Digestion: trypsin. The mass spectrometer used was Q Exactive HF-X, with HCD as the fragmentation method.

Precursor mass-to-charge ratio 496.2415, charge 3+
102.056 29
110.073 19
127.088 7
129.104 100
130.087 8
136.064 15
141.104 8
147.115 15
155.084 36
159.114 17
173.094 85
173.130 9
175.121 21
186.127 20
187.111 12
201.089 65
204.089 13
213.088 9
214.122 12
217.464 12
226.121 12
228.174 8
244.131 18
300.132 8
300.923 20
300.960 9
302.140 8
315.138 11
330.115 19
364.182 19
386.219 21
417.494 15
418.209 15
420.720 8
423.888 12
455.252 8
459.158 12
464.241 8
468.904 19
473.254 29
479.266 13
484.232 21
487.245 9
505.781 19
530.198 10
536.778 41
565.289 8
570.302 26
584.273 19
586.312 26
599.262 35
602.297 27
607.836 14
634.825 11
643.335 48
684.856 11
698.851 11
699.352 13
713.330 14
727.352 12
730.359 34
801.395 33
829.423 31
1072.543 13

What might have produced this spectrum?
EAM[Oxidation]EAVIKN[Deamidated]GHDR
How sure: almost certain, 99%
Could also be: none found

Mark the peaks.
- a1, 102.06
- H immonium, 110.07
- a2, 173.09
- y1, 175.12
- b2, 201.09
- y5 2+, 300.13
- b3-H2O, 330.12
- y6 2+, 364.18
- y7 2+, 420.72
- b4-H2O, 459.16
- y4, 484.23
- y9 2+, 505.78
- b5-H2O, 530.20
- y10 2+, 570.30
- y5, 599.26
- y11-H2O 2+, 634.83
- y6, 727.35

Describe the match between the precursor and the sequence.
The calculated m/z is 496.2367, so the error is +9.7 ppm.

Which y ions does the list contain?
y1, y4, y5, y6, y7, y9 and y10.